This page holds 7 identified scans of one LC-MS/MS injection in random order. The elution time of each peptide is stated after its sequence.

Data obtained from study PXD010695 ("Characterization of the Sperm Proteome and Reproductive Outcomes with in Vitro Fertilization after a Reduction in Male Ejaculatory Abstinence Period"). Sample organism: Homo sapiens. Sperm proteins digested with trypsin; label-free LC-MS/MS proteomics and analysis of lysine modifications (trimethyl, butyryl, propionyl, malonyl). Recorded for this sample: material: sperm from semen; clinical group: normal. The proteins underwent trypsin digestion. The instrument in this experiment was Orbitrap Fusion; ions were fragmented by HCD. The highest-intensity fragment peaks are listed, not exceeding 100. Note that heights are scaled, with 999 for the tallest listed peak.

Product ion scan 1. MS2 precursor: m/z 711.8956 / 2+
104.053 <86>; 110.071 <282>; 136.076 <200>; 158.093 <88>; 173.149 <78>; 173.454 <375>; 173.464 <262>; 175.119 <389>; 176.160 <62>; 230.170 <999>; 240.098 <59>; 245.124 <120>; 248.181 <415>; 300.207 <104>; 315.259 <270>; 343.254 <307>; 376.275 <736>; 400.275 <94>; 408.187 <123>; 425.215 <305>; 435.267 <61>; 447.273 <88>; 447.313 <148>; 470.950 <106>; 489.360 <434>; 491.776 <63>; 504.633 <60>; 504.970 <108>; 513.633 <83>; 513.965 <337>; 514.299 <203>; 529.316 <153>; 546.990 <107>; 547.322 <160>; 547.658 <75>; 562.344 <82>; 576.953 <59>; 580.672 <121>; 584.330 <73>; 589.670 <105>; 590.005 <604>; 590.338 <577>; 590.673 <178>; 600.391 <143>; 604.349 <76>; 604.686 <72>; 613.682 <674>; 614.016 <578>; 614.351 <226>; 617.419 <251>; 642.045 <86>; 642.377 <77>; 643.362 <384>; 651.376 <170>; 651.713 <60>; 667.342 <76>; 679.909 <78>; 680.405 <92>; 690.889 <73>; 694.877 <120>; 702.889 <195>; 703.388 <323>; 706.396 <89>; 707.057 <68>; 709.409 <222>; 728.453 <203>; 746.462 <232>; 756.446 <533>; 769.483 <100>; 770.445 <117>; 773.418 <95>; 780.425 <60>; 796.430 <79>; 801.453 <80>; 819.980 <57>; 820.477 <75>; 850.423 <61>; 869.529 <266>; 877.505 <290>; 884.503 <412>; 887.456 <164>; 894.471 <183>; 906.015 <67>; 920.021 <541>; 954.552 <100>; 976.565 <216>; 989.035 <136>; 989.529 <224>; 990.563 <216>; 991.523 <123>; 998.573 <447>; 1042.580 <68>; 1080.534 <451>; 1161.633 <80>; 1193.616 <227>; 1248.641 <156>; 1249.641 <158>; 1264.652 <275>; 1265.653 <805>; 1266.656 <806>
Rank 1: (+229.16)-LGENIIEYSR [99%]
Fragment assignments: [(230.170, "cleaved tag"), (756.446, "b5"), (1080.534, "y9"), (998.573, "b7"), (175.119, "y1"), (643.362, "b4"), (703.388, "precursor-H2O 2+ 13C"), (343.254, "b1"), (425.215, "y3"), (315.259, "a1"), (869.529, "b6"), (728.453, "a5"), (136.076, "immonium Y"), (702.889, "precursor-H2O 2+"), (894.471, "y7"), (529.316, "b3"), (408.187, "y3-NH3"), (245.124, "y2-NH3"), (400.275, "b2"), (158.093, "y1-NH3"), (1161.633, "b8"), (667.342, "y5"), (780.425, "y6")]
Recorded at 25.2 min

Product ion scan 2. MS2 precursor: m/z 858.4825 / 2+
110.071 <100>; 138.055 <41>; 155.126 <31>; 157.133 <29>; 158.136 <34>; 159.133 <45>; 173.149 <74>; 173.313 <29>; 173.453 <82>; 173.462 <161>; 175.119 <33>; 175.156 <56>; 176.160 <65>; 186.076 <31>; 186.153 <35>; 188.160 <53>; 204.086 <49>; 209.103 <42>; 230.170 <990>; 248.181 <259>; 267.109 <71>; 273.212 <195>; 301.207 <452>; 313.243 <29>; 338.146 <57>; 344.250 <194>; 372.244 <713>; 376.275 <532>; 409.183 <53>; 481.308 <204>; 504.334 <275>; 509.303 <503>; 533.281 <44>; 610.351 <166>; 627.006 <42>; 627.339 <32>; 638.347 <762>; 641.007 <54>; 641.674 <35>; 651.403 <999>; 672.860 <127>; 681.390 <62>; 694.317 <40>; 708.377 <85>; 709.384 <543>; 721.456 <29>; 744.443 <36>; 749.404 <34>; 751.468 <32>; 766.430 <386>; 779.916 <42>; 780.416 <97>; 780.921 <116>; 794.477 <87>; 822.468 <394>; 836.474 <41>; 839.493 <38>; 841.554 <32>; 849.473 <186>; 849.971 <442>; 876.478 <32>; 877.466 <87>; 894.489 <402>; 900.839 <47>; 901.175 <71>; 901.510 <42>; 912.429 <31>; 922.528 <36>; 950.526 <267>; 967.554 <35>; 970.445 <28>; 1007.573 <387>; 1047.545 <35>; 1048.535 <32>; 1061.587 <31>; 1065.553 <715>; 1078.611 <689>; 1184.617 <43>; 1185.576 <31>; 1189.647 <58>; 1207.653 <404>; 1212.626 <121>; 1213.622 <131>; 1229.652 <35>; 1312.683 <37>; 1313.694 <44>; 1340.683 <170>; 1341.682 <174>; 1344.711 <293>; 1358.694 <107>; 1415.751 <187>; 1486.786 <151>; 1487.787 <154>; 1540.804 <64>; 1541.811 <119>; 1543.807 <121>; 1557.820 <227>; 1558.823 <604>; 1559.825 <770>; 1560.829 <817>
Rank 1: (+229.16)-AAHEALQDFQK(+229.16) [99%]
Fragment assignments: [(651.403, "y3"), (230.170, "cleaved tag"), (638.347, "b4"), (1065.553, "b8"), (372.244, "b2"), (1078.611, "y7"), (709.384, "b5"), (376.275, "y1"), (509.303, "b3"), (301.207, "b1"), (849.971, "precursor-NH3 2+"), (1207.653, "y8"), (894.489, "y5"), (822.468, "b6"), (1007.573, "y6"), (766.430, "y4"), (1344.711, "y9"), (504.334, "y2"), (950.526, "b7"), (481.308, "a3"), (273.212, "a1"), (344.250, "a2"), (1415.751, "y10"), (849.473, "precursor-H2O 2+"), (1341.682, "b10 13C"), (1340.683, "b10"), (610.351, "a4"), (1213.622, "b9 13C"), (672.860, "y9 2+"), (1212.626, "b9"), (110.071, "immonium H"), (877.466, "y5-NH3"), (794.477, "a6"), (708.377, "y10 2+"), (267.109, "int. HE"), (681.390, "a5"), (1189.647, "y8-H2O"), (338.146, "int. AHE"), (409.183, "int. AHEA"), (1313.694, "a10 13C"), (533.281, "b8 2+"), (209.103, "int. AH"), (1312.683, "a10"), (922.528, "a7"), (1047.545, "b8-H2O"), (749.404, "y4-NH3"), (876.478, "y5-H2O"), (1048.535, "b8-NH3"), (1061.587, "y7-NH3")]
Recorded at 19.6 min

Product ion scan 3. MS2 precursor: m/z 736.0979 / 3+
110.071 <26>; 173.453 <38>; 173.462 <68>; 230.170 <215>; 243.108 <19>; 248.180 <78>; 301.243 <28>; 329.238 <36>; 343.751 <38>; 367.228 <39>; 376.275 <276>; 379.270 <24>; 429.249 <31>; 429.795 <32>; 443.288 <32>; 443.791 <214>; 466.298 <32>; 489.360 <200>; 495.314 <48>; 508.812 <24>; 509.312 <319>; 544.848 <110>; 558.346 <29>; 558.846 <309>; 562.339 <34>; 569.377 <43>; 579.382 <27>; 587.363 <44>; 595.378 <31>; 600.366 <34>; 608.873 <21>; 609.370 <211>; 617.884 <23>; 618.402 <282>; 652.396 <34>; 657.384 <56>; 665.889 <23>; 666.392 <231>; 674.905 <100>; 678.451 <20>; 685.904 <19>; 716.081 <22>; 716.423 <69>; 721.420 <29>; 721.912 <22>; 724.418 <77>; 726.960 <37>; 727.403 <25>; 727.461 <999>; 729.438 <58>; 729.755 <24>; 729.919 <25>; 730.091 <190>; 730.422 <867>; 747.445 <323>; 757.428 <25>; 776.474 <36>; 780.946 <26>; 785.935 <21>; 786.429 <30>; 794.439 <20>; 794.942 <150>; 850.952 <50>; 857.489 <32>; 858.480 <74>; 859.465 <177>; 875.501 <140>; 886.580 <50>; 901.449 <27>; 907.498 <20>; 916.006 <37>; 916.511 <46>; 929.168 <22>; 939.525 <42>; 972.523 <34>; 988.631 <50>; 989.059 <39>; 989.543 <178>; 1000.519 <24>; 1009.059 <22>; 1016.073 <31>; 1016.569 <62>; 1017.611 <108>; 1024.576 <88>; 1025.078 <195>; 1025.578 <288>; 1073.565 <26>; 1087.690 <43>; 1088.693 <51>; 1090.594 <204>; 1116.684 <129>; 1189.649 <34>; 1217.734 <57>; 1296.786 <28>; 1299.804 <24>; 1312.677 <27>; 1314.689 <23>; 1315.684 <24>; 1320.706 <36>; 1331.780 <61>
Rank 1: (+229.16)-VK(+229.16)AEMVTNQEELK(+229.16) [99%]
Fragment assignments: [(730.422, "b9 2+"), (747.445, "y4"), (509.312, "b5 2+"), (558.846, "b6 2+"), (618.402, "y3"), (376.275, "y1"), (666.392, "b8 2+"), (230.170, "cleaved tag"), (443.791, "b4 2+"), (609.370, "b7 2+"), (1090.594, "y7"), (489.360, "y2"), (730.091, "precursor-H2O 3+"), (989.543, "y6"), (859.465, "b11 2+"), (794.942, "b10 2+"), (875.501, "y5"), (1116.684, "b6"), (1017.611, "b5"), (858.480, "y5-NH3"), (1331.780, "b8"), (729.438, "y4-H2O"), (1217.734, "b7"), (657.384, "b8-H2O 2+"), (1088.693, "a6"), (886.580, "b4"), (850.952, "b11-NH3 2+"), (916.511, "b12 2+ 13C"), (939.525, "y12 2+"), (343.751, "b2 2+"), (916.006, "b12 2+"), (1320.706, "y9"), (329.238, "b1"), (600.366, "b7-H2O 2+"), (972.523, "y6-NH3"), (857.489, "y5-H2O"), (429.249, "y5-H2O 2+"), (786.429, "b10-NH3 2+"), (721.420, "b9-H2O 2+"), (558.346, "int. K(+229.16)AE"), (301.243, "a1"), (1073.565, "y7-NH3"), (379.270, "b3 2+"), (721.912, "b9-NH3 2+"), (785.935, "b10-H2O 2+"), (907.498, "b12-NH3 2+"), (243.108, "int. NQ")]
Recorded at 21.3 min

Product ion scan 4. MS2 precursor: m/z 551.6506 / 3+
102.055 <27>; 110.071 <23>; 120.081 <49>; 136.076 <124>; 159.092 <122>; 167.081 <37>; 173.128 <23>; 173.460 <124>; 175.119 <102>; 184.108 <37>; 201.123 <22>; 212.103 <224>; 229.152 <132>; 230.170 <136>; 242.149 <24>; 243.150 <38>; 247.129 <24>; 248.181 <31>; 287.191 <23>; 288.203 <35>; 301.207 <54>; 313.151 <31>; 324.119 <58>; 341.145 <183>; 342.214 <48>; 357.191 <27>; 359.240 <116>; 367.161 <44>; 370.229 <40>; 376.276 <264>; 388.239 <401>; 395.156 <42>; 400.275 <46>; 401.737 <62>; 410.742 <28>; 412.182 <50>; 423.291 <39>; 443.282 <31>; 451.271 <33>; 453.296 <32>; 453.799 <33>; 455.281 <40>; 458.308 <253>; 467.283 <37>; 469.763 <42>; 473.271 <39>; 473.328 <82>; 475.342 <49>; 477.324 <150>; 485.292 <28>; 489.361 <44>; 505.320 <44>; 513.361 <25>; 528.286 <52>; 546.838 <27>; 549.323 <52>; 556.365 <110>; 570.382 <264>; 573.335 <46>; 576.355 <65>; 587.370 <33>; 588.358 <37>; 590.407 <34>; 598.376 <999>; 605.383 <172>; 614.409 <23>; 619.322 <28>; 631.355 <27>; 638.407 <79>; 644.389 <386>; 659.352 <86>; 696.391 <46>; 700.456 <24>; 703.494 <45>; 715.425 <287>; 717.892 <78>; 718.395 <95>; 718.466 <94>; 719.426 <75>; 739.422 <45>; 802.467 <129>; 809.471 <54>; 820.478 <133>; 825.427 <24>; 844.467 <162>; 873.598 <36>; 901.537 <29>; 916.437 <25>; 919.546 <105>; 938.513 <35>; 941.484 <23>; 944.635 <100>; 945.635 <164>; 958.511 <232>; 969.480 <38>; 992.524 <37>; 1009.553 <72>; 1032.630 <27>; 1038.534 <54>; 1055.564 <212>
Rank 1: (+229.16)-ASPLPNEAWVALR [99%]
Fragment assignments: [(598.376, "b4"), (388.239, "b2"), (644.389, "y5"), (715.425, "y6"), (570.382, "a4"), (458.308, "y4"), (958.511, "y8"), (212.103, "int. PN"), (1055.564, "y9"), (341.145, "int. PNE"), (844.467, "y7"), (230.170, "cleaved tag"), (159.092, "immonium W"), (359.240, "y3"), (175.119, "y1"), (1009.553, "b8"), (1038.534, "y9-NH3"), (809.471, "b6"), (301.207, "b1"), (528.286, "y9 2+"), (412.182, "int. PNEA"), (342.214, "y3-NH3"), (370.229, "b2-H2O"), (184.108, "int. PN-CO"), (992.524, "b8-NH3"), (467.283, "b3-H2O"), (938.513, "b7"), (288.203, "y2"), (485.292, "b3"), (102.055, "immonium E"), (357.191, "int. AWV"), (941.484, "y8-NH3")]
Recorded at 29.5 min

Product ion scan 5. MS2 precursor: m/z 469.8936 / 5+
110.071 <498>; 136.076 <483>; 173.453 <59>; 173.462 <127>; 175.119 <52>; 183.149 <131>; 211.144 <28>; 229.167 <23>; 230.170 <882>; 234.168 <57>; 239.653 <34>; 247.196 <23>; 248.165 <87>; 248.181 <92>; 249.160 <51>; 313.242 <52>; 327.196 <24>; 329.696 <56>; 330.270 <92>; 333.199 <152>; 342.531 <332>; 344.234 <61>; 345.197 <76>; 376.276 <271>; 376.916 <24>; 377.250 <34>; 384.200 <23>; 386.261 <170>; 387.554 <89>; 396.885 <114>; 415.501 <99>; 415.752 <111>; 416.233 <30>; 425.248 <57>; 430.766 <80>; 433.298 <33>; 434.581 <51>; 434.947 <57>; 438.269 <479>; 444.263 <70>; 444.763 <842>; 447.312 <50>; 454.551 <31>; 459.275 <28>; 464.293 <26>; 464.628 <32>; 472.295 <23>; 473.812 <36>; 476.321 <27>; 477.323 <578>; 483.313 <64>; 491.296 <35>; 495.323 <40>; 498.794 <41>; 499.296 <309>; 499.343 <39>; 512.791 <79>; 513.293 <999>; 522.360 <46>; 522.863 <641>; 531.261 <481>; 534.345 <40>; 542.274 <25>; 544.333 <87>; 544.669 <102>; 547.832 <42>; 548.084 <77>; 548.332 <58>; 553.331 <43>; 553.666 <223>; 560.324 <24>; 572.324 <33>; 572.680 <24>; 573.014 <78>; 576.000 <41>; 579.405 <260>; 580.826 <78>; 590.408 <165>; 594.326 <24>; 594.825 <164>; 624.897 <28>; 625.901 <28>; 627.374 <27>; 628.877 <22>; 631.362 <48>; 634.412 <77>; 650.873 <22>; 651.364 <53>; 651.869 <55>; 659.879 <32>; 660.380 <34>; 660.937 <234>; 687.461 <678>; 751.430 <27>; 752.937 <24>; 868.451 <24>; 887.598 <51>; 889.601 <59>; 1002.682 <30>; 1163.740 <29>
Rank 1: (+229.16)-DADK(+229.16)HYIK(+229.16)PITK(+229.16) [99%]
Fragment assignments: [(513.293, "b5 2+"), (230.170, "cleaved tag"), (444.763, "b4 2+"), (687.461, "y4"), (522.863, "y5 2+"), (477.323, "y2"), (110.071, "immonium H"), (136.076, "immonium Y"), (531.261, "b3"), (342.531, "b5 3+"), (376.276, "y1"), (579.405, "y6 2+"), (660.937, "y7 2+"), (553.666, "b8 3+"), (590.408, "y3"), (594.825, "b6 2+"), (183.149, "int. PI-CO"), (396.885, "b6 3+"), (544.333, "int. ADK(+229.16)"), (634.412, "int. YIK(+229.16)"), (345.197, "b1"), (344.234, "y4 2+"), (651.869, "b7 2+ 13C"), (651.364, "b7 2+"), (434.581, "b7 3+"), (495.323, "int. K(+229.16)H"), (416.233, "b2"), (211.144, "int. PI")]
Recorded at 17.2 min

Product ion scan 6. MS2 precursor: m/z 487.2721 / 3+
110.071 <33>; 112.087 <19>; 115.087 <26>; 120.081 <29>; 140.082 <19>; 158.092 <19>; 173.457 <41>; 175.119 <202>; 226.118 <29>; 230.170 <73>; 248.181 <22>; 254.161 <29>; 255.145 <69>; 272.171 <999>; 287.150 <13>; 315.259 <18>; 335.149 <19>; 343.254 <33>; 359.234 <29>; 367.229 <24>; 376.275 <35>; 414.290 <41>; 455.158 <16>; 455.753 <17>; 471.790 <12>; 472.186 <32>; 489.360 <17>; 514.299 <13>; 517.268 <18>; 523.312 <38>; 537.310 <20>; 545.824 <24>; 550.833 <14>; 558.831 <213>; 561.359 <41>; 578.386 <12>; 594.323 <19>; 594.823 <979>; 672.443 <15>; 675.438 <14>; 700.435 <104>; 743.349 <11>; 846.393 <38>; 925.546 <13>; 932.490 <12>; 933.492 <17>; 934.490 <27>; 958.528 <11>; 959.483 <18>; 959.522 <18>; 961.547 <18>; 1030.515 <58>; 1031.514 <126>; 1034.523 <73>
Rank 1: (+229.16)-LAFRPQMDPR [99%]
Fragment assignments: [(272.171, "y2"), (594.823, "b8 2+"), (175.119, "y1"), (700.435, "b4-NH3"), (230.170, "cleaved tag"), (255.145, "y2-NH3"), (414.290, "b2"), (561.359, "b3"), (343.254, "b1"), (472.186, "int. PQMD"), (226.118, "int. PQ"), (359.234, "b4 2+"), (120.081, "immonium F"), (254.161, "y2-H2O"), (537.310, "b7 2+"), (158.092, "y1-NH3"), (112.087, "immonium R-NH3"), (315.259, "a1"), (925.546, "b6-NH3"), (471.790, "b6 2+"), (743.349, "y6")]
Recorded at 21.0 min

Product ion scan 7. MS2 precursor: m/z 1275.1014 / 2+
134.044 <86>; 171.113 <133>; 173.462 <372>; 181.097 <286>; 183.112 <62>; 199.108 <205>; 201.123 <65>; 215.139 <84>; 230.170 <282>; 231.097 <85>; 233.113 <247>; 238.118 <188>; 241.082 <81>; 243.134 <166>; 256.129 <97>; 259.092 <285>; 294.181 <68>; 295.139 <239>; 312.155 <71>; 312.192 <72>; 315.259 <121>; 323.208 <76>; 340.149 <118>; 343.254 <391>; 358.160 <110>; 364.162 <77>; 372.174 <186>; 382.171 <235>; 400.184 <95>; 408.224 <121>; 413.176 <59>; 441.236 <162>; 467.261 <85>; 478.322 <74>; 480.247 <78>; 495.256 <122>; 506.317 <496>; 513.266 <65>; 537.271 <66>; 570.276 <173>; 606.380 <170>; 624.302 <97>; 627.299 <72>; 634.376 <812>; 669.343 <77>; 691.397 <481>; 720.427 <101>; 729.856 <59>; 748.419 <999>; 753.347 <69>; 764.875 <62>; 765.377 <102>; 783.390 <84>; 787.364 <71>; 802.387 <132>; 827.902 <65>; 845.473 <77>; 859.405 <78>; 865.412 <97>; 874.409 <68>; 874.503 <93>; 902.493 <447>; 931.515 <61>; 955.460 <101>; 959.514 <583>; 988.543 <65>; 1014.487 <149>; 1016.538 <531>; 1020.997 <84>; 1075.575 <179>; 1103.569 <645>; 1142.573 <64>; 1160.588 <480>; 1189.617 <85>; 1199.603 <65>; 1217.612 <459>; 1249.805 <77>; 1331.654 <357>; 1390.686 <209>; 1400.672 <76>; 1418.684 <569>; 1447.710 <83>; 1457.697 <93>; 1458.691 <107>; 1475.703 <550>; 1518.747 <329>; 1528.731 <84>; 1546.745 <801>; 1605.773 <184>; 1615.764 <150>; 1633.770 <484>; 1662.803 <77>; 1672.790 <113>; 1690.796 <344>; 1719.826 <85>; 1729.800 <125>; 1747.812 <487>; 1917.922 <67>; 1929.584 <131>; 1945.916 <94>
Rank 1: (+229.16)-LYQGGPGGGSGGGGSGASGGPTIEEVD [99%]
Fragment assignments: [(748.419, "b5"), (634.376, "b3"), (1546.745, "b17"), (1103.569, "b10"), (959.514, "b8"), (1418.684, "b15"), (1475.703, "b16"), (1016.538, "b9"), (506.317, "b2"), (1747.812, "b20"), (1633.770, "b18"), (691.397, "b4"), (1160.588, "b11"), (1217.612, "b12"), (902.493, "b7"), (343.254, "b1"), (1331.654, "b14"), (1690.796, "b19"), (1518.747, "a17"), (181.097, "int. PT-H2O"), (259.092, "int. EE"), (230.170, "cleaved tag"), (233.113, "y2"), (1390.686, "a15"), (199.108, "int. PT"), (238.118, "int. GPT-H2O"), (372.174, "int. IEE"), (1605.773, "a18"), (1075.575, "a10"), (570.276, "int. PTIEE"), (606.380, "a3"), (243.134, "int. IE"), (441.236, "int. PTIE"), (1615.764, "b18-H2O"), (171.113, "int. PT-CO"), (802.387, "y7"), (1729.800, "b20-H2O"), (315.259, "a1"), (340.149, "int. EEV-H2O"), (1672.790, "b19-H2O"), (358.160, "int. EEV"), (1458.691, "b16-NH3"), (720.427, "a5"), (256.129, "int. GPT"), (1945.916, "b22"), (1457.697, "b16-H2O"), (874.503, "a7"), (134.044, "y1"), (231.097, "int. EE-CO"), (1719.826, "a20"), (1189.617, "a12"), (1528.731, "b17-H2O"), (215.139, "int. TI"), (1447.710, "a16"), (241.082, "int. EE-H2O"), (859.405, "y8"), (845.473, "b6"), (1662.803, "a19"), (669.343, "int. PTIEEV"), (1400.672, "b15-H2O"), (478.322, "a2"), (312.192, "int. PTI"), (294.181, "int. PTI-H2O"), (1917.922, "a22"), (1199.603, "b12-H2O"), (988.543, "a9"), (1142.573, "b11-H2O"), (931.515, "a8"), (413.176, "int. PGGGSG")]
Recorded at 24.6 min